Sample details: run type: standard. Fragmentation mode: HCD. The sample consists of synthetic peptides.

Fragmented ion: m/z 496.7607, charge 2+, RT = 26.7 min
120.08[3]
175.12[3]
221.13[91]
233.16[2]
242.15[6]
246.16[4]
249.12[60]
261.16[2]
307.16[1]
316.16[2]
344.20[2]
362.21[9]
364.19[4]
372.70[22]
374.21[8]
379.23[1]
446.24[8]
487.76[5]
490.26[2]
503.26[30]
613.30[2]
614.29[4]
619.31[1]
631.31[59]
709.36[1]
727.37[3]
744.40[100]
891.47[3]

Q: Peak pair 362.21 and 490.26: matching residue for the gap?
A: A difference of 128.05 is observed; it matches glutamine (Q), residue mass 128.06.

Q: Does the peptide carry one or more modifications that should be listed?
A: None to report.

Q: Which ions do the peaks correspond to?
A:
744.40	y6+
221.13	a2+
249.12	b2+
631.31	y5+
503.26	y4+
372.70	y6++
362.21	b3+
374.21	y3+
446.24	y7++
242.15	int LQ
487.76	parent-H2O++
614.29	y5-NH3+
246.16	y2+
364.19	y6-NH3++
727.37	y6-NH3+
175.12	y1+
891.47	y7+
120.08	imm. F
490.26	b4+
233.16	int FL-CO
316.16	y5++
261.16	int FL
613.30	y5-H2O+
344.20	b3-H2O+
619.31	b5+
307.16	y5-H2O++

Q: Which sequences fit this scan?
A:
#1 TFLQEQAR: 0.99

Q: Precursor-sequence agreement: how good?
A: Taking 496.7616 as the calculated m/z, the error equals -1.9 ppm.

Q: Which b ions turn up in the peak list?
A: b2, b3, b4 and b5.